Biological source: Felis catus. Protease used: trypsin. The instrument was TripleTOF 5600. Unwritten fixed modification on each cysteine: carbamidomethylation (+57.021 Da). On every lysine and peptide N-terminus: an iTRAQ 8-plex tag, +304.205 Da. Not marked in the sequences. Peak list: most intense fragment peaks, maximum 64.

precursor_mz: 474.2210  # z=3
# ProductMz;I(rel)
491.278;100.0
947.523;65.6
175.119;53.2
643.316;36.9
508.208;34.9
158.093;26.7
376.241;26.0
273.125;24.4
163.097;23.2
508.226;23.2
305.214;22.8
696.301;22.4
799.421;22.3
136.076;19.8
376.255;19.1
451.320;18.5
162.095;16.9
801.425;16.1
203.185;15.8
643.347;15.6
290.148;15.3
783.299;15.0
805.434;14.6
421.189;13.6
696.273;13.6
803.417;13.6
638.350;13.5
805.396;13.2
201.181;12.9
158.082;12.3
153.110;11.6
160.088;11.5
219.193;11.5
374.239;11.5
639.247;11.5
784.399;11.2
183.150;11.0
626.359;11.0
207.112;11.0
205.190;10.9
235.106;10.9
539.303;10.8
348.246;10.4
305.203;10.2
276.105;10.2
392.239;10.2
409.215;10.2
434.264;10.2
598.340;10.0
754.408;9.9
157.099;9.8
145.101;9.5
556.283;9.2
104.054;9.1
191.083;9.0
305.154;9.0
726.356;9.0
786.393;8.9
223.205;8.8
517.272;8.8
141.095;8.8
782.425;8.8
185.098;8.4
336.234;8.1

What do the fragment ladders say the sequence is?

For precursor m/z 474.2210 and charge 3+: neutral mass 1419.641 Da.

Start at 19.018 (water plus a proton) and follow the y series from the C-terminus:
y1 175.119: +156.101 = R
y2 290.148: +115.029 = D
y3 421.189: +131.041 = M
y4 508.226: +87.037 = S
y5 639.247: +131.021 = M
y6 696.273: +57.026 = G
y7 783.299: +87.026 = S
The last y ion falls 637.35 short of MH+, which corresponds to a gap consistent with F + W, after taking off the terminal +304.21

b ladder, starting at 1.007 for a proton, read from the N-terminus:
b1 376.255: +375.248 = A with the terminal +304.21
b2 491.278: +115.023 = D
b3 638.350: +147.072 = F

The matching peptide is ADFSGMSMDR; 1419.643 Da is its calculated mass.

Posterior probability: 99%
Annotated peaks: 175.12 is y1 +R, 290.15 is y2 +D, 421.19 is y3 +M, 508.23 is y4 +S, 639.25 is y5 +M, 696.27 is y6 +G, 783.30 is y7 +S, 376.26 is b1 +A, 491.28 is b2 +D, 638.35 is b3 +F, 158.09 is y1-NH3, 104.05 is immonium M, 305.21 is cleaved tag